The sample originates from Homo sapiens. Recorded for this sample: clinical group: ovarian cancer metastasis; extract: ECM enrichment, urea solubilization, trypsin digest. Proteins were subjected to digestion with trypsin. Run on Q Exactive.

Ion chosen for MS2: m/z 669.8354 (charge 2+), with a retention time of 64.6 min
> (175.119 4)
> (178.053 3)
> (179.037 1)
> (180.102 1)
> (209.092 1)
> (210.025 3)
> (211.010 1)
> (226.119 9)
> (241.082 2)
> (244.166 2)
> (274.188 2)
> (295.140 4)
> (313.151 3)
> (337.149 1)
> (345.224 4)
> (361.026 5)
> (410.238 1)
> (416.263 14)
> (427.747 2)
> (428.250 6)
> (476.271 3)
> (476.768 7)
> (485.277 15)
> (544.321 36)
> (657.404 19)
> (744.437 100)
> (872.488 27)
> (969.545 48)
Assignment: [Gln->pyro-Glu]-QEEPQSLQAAVR
P(correct): 0.99
Could also be: -
Modified residues: cyclisation to pyroglutamate on the N-terminus; Monoisotopic mass: 1337.6575 Da; Precursor mass error: -1.0 ppm; Bonds covered: 10 of 11; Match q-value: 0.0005; Organism: Homo sapiens; Neutral mass: 1337.656 Da
Peak identities:
mz,ion
175.119,y1
226.119,int(PQ)
241.082,b2
274.188,y2
295.140,int(PQS-H2O)
313.151,int(PQS)
345.224,y3
416.263,y4
427.747,y8-H2O²⁺
476.271,y9-H2O²⁺
476.768,y9-NH3²⁺
485.277,y9²⁺
544.321,y5
657.404,y6
744.437,y7
872.488,y8
969.545,y9